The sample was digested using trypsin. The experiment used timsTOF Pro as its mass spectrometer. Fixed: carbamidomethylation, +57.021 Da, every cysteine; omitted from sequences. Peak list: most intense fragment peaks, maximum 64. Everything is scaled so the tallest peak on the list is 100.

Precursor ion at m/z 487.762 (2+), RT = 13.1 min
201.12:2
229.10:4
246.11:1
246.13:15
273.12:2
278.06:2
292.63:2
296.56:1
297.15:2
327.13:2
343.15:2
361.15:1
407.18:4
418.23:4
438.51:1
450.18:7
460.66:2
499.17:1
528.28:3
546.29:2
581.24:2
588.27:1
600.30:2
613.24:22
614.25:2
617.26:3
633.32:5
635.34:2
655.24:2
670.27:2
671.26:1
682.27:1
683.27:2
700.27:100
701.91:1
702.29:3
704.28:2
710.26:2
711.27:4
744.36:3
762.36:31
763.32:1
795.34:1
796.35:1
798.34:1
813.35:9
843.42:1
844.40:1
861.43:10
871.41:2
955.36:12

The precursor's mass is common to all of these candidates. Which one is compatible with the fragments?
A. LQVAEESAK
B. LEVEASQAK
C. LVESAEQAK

C, peptide LVESAEQAK. How many b and y ions does each candidate match? 1 for A, 2 for B and 4 for C.

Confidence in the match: very high, 99%
Peak assignments: 201.12 = y2-NH3, 528.28 = y5-H2O, 546.29 = y5, 633.32 = y6, 744.36 = y7-H2O, 762.36 = y7, 843.42 = y8-H2O, 844.40 = y8-NH3, 861.43 = y8
Likely interfering peptide: CISYCDR, 2+, precursor 487.20. Ions: 450.18 = y3, 613.24 = y4, 700.27 = y5, 813.35 = y6